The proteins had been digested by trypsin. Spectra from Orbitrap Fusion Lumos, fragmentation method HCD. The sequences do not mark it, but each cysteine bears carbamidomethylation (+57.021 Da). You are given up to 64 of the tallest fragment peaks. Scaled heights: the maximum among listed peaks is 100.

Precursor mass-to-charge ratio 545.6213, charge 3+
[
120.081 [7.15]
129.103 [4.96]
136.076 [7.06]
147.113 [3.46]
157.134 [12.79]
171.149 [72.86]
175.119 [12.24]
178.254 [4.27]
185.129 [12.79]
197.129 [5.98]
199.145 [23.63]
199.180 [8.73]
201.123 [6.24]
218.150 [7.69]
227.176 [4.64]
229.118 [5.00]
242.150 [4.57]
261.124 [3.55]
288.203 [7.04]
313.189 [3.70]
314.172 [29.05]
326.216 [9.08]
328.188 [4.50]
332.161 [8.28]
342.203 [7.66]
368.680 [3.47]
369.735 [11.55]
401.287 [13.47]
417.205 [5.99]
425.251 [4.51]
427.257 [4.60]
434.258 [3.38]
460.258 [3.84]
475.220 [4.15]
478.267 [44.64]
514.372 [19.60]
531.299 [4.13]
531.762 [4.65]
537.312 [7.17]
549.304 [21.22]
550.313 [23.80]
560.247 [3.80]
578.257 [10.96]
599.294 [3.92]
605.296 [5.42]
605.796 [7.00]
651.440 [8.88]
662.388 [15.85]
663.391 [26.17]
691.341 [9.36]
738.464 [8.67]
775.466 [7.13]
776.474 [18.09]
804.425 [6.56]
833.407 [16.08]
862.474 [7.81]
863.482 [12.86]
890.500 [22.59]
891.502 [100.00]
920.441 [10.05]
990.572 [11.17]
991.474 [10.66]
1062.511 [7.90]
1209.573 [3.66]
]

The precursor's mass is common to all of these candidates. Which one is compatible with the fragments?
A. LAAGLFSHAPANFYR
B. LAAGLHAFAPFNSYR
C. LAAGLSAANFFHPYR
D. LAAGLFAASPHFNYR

Selected: D, LAAGLFAASPHFNYR.

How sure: 99%
Fragment assignments:
175.119 → y1
599.294 → y4
368.680 → y5++
833.407 → y6
417.205 → y6++
920.441 → y7
991.474 → y8
1062.511 → y9
531.762 → y9++
1209.573 → y10
605.296 → y10++
185.129 → b2
313.189 → b4
157.134 → a2
120.081 → imm. F
136.076 → imm. Y
605.796 → y10++ M+1
Looks chimeric with: VVDLLAPYAK (2+), giving y1 147.113, b2 199.145, y2 218.150, b3 314.172, b4 427.257, y4 478.267, y5 549.304, y6 662.388, y8 890.500